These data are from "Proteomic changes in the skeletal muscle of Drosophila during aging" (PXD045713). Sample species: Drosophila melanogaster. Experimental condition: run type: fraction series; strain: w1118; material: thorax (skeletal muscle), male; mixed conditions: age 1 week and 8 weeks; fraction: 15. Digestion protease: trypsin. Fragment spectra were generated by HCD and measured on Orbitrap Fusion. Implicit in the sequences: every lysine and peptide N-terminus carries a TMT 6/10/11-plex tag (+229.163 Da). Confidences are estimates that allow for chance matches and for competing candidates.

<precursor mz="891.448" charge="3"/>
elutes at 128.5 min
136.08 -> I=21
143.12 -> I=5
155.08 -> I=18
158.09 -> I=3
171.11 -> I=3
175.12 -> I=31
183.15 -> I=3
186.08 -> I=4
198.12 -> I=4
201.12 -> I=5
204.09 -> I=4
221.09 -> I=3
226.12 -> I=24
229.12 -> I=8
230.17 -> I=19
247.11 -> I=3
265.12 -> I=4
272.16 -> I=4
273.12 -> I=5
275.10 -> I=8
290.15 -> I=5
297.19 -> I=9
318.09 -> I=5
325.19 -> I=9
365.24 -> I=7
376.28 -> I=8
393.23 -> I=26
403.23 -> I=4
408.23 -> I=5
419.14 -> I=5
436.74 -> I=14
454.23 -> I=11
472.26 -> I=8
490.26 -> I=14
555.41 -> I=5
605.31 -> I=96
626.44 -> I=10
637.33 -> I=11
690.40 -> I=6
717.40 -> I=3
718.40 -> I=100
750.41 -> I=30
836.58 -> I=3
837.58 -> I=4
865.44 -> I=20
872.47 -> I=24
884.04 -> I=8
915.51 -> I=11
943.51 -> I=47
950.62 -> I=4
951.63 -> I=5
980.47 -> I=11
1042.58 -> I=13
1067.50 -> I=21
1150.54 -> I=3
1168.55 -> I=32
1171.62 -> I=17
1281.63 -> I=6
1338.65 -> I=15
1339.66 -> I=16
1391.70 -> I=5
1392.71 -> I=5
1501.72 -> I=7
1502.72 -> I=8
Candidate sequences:
  YPDIPGAVEYGITSDDLFSLDR (confidence 99%)
Molecular formula: C118[13C]4H183N26[15N]O40; Share of listed intensity explained: 87%; Bond coverage: 19 of 21; Protein: Thioredoxin reductase 1, mitochondrial (Trxr1, P91938); Residues: 269-290; Protein's organism: Drosophila melanogaster; Precursor neutral mass: 2671.322 Da; Order not shown by the fragments: P2-D3, P5-G6
Labelled peaks: 136.08 [Imm-Y] | 143.12 [AV-CO internal] | 155.08 [PG internal] | 158.09 [y1-NH3] | 171.11 [AV internal] | 175.12 [y1] | 201.12 [SL internal] | 221.09 [YG internal] | 226.12 [PGA internal] | 229.12 [DI internal] | 230.17 [intact tag] | 272.16 [GIT internal] | 273.12 [y2-NH3] | 290.15 [y2] | 318.09 [SDD internal] | 325.19 [PGAV internal] | 365.24 [a1] | 393.23 [b1] | 403.23 [y3] | 419.14 [TSDD internal] | 454.23 [PGAVE internal] | 490.26 [y4] | 605.31 [b3] | 637.33 [y5] | 690.40 [a4] | 718.40 [b4] | 750.41 [y6] | 865.44 [y7] | 872.47 [b6] | 915.51 [a7] | 943.51 [b7] | 980.47 [y8] | 1042.58 [b8] | 1067.50 [y9] | 1150.54 [y10-H2O] | 1168.55 [y10] | 1171.62 [b9] | 1281.63 [y11] | 1338.65 [y12] | 1339.66 [y12 13C] | 1391.70 [b11] | 1392.71 [b11 13C] | 1501.72 [y13] | 1502.72 [y13 13C]